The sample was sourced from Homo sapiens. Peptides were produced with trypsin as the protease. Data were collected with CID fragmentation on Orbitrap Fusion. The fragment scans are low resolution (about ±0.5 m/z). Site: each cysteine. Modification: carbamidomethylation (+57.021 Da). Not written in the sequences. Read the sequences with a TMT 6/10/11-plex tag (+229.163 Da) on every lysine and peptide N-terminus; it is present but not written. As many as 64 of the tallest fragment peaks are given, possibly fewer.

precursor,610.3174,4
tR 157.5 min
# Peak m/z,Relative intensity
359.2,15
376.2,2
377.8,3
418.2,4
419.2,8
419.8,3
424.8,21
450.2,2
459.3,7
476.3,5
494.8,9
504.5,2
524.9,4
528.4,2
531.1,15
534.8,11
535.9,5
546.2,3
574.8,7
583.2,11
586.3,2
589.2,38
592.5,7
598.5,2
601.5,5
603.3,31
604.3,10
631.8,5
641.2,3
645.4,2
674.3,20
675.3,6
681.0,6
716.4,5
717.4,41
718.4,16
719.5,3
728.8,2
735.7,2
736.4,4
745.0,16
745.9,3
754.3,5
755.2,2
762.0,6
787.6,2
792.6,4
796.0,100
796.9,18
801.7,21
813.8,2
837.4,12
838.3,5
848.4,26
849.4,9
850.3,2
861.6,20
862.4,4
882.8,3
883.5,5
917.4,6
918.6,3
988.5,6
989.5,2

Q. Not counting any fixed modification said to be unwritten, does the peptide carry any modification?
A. Modifications to report: none.

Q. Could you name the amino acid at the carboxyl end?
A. H, histidine.

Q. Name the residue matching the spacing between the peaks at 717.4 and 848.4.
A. That is a gap of 131.0, so it matches methionine (M) (residue mass 131.0).

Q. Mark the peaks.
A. y3 +YVH at 418.2; y4 +Q at 546.2; y5 +G at 603.3; y6 +A at 674.3; y7 +Y at 837.4; y7++ at 419.2; y15++ at 796.0; y16++ +M at 861.6; b2 +VF at 476.3; b4 +LQ at 717.4; b4++ at 359.2; b5 +M at 848.4; b5++ at 424.8; b11++ at 716.4; b12++ +G at 745.0; b13++ +L at 801.7; b3 or b14+++ at 589.2; y5 13C at 604.3; y6 13C at 675.3; b4 13C at 718.4; y7 13C at 838.3; b5 13C at 849.4

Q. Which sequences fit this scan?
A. VFLQMPSEQAAGLYAGQYVH
Confidence: 99%
Competing matches: nothing close

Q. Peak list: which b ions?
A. b2, b4, b5, b11, b12 and b13.

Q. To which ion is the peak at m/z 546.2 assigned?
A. Assignment for m/z 546.2: y4, i.e. the last 4 residues (QYVH), charge 1+.